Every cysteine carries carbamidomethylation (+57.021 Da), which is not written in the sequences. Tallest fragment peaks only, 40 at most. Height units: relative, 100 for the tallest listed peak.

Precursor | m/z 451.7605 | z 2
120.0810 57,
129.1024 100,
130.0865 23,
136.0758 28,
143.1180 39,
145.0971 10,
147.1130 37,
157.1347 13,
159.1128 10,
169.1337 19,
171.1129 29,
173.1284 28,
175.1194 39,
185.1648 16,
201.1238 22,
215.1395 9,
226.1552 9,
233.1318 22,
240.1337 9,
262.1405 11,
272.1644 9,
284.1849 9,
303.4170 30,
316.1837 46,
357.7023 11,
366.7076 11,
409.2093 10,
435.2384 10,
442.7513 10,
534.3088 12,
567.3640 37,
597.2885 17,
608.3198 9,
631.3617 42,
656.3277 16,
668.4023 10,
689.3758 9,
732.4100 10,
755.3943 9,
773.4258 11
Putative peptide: GLTPVM(ox)LR
Estimated probability: 99%
Other candidates: none
Modifications: oxidation on M6; Elemental formula: C39H71N11O11S; Mass error: +1.0 ppm; Matched intensity: 37%; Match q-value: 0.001; Source protein: Mitochondrial carnitine/acylcarnitine carrier protein (Slc25a20, A0A2B4SRZ7); Taxon: Stylophora pistillata; Neutral mass: 901.506 Da
Assignments: y5++ (316.1837); y5 (631.3617); y1 (175.1194); a2 (143.1180); y5-CH4SO (567.3640); b2 (171.1129); y4 (534.3088); y6++ (366.7076); y6-H2O++ (357.7023); y6 (732.4100); y3 (435.2384); prec-H2O++ (442.7513); y5-CH4SO++ (284.1849); b3 (272.1644)

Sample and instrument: The specimen is from Stylophora pistillata. The study asks how two pocilloporid corals, Stylophora pistillata and Pocillopora damicornis, adjust their proteomes to ocean acidification. Colonies were kept for about two months in seawater at control (~480 ppm), moderate (~940 ppm) or high (~2800 ppm) pCO2, and whole-body tissue was analysed by label-free quantitative proteomics with three or more replicates per species and treatment. Conditions of this sample: material: whole body tissue; treatment: seawater pCO2 ~480 ppm (control); time: 62 days; medium: seawater at 28 C; method: Q Exactive HF, label-free. Digestion protease: trypsin. Method used for fragmentation: HCD.